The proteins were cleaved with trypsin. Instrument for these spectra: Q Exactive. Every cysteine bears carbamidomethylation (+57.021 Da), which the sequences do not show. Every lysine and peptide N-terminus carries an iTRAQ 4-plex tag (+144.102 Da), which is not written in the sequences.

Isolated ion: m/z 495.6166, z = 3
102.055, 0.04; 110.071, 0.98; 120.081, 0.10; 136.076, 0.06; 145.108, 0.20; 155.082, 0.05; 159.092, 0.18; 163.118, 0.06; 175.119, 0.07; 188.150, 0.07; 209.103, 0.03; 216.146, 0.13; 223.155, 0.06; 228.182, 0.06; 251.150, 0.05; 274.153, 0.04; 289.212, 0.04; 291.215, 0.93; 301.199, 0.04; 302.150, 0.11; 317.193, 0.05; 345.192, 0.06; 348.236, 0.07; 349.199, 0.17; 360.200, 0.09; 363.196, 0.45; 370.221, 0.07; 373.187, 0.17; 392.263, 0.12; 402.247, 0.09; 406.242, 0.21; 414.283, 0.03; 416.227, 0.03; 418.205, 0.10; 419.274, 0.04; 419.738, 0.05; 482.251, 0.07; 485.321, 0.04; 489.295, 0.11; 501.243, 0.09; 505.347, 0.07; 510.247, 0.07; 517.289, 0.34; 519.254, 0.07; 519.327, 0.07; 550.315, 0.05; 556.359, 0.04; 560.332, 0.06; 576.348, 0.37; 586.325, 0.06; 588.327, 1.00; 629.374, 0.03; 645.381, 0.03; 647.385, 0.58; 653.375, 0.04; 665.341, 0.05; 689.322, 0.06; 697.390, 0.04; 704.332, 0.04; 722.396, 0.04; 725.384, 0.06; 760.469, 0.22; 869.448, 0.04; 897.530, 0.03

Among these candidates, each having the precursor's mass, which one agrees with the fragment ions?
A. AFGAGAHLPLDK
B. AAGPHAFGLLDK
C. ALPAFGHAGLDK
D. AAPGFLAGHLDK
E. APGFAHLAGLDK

APGFAHLAGLDK, listed as E. Counting the matched b and y ions gives 4 for A, 4 for B, 7 for C, 6 for D and 14 for E.

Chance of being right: 0.90
Peak annotations: 110.071 = immonium H | 120.081 = immonium F | 145.108 = cleaved tag | 155.082 = int. PG | 188.150 = a_1 | 209.103 = int. AH | 216.146 = b_1 | 223.155 = int. HL-CO | 251.150 = int. HL | 291.215 = y_1 | 302.150 = int. PGF | 363.196 = b_6^2 | 370.221 = b_3 | 373.187 = int. PGFA | 406.242 = y_2 | 419.738 = b_7^2 | 489.295 = a_4 | 510.247 = int. PGFAH | 517.289 = b_4 | 519.327 = y_3 | 560.332 = a_5 | 576.348 = y_4 | 588.327 = b_5 | 629.374 = y_5-H2O | 647.385 = y_5 | 697.390 = a_6 | 725.384 = b_6 | 760.469 = y_6 | 897.530 = y_7